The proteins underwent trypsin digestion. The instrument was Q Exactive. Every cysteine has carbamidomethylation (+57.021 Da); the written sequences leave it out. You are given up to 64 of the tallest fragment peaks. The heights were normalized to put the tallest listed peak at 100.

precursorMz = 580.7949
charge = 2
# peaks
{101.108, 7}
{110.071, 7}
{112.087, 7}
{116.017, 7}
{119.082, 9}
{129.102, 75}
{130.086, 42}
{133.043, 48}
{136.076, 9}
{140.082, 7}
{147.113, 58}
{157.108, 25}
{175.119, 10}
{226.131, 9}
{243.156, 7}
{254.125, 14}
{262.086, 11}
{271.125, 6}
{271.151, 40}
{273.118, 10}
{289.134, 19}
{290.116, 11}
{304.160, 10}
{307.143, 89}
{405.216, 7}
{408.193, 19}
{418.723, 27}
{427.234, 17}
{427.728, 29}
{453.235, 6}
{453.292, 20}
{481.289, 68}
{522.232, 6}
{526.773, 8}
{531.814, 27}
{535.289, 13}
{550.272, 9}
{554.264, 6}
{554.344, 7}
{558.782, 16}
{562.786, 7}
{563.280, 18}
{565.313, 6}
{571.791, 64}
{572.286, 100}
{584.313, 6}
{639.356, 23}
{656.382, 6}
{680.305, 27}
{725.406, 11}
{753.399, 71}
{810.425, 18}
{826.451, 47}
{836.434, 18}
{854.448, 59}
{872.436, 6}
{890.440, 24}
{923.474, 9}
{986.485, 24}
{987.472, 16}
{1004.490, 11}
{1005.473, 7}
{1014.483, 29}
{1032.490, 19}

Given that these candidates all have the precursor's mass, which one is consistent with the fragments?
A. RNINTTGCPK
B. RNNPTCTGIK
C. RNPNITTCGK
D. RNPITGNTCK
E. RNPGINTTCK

Answer: D (RNPITGNTCK). Looking at matched b and y ions, we get 5 for A, 5 for B, 5 for C, 14 for D and 10 for E.

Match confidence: 99%
Peak assignments: immonium K at 101.11, immonium R-NH3 at 112.09, y1-H2O at 129.10, y1-NH3 at 130.09, immonium C(cam) at 133.04, y1 at 147.11, a2 at 243.16, b2-NH3 at 254.13, int TC at 262.09, b2 at 271.15, int TGN at 273.12, y2-H2O at 289.13, y2-NH3 at 290.12, y2 at 307.14, y3 at 408.19, b8-H2O²⁺ at 418.72, b8²⁺ at 427.73, a4 at 453.29, b4 at 481.29, y4 at 522.23, b5-NH3 at 565.31, precursor-H2O²⁺ at 571.79, precursor-NH3²⁺ at 572.29, b6 at 639.36, y6 at 680.31, a7 at 725.41, b7 at 753.40, a8 at 826.45, b8-H2O at 836.43, b8 at 854.45, y8-H2O at 872.44, y8 at 890.44, y9-H2O at 986.49, y9 at 1004.49, b9 at 1014.48